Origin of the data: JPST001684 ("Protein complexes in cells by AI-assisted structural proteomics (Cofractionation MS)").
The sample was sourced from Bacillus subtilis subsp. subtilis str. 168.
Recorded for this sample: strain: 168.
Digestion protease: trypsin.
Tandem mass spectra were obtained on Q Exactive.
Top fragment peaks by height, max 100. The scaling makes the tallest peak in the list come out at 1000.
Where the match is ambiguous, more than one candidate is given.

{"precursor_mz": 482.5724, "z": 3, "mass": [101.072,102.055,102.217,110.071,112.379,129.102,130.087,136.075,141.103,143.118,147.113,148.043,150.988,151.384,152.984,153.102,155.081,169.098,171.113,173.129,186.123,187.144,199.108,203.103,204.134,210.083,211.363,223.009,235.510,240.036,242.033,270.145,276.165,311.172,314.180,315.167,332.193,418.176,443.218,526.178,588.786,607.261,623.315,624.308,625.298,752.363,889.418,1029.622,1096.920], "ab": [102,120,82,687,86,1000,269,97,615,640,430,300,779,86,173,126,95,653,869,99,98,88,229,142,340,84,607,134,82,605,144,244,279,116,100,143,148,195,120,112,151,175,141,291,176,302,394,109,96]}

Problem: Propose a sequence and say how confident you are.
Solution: TPAVTSHEYQQGK 0.99

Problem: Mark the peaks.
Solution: 101.072 is Imm-Q; 102.055 is Imm-E; 110.071 is Imm-H; 129.102 is y1-H2O; 130.087 is y1-NH3; 136.075 is Imm-Y; 147.113 is y1; 171.113 is a2; 186.123 is y2-H2O; 199.108 is b2; 204.134 is y2; 270.145 is b3; 315.167 is y3-NH3; 332.193 is y3; 588.786 is y10++; 623.315 is y5; 624.308 is y11++; 752.363 is y6; 889.418 is y7

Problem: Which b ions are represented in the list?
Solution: b2 and b3.

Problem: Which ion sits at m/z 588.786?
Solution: At m/z 588.786 the ion is y10++, which denotes the last 10 residues (VTSHEYQQGK), charge 2+.

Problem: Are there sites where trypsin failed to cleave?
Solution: None present.